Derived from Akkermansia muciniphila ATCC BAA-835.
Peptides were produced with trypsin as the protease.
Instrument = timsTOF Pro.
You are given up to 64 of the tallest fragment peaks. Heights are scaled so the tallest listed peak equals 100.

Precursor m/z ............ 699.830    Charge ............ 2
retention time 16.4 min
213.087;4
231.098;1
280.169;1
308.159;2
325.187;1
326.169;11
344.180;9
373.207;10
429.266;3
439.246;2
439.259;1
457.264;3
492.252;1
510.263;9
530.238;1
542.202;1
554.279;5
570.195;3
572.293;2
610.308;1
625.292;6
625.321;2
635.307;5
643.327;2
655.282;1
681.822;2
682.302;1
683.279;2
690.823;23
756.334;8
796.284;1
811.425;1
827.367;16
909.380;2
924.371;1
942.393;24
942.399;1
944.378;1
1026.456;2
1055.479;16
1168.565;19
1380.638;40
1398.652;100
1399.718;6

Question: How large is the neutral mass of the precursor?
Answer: Evaluating 2 × (m/z − 1.00728) gives 1397.645 Da.

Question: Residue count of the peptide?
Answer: Its length is 12 residues.

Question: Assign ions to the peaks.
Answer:
ion	m/z
y3	373.207
y4	510.263
y5	625.292
y6	756.334
y7	827.367
y8	942.399
y9	1055.479
y10	1168.565
y11(2+)	635.307
b2	231.098
b3	344.180
b4	457.264
b5	572.293
b6	643.327
b9	1026.456
y4-H2O	492.252
b2-H2O	213.087
b3-H2O	326.169
b4-H2O	439.259
b5-H2O	554.279
b6-H2O	625.321
a4	429.266
prec-H2O(2+)	690.823
prec	1398.652

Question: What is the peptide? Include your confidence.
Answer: ETLLDAMDHPEK [0.99]

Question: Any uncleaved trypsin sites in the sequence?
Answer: No, none.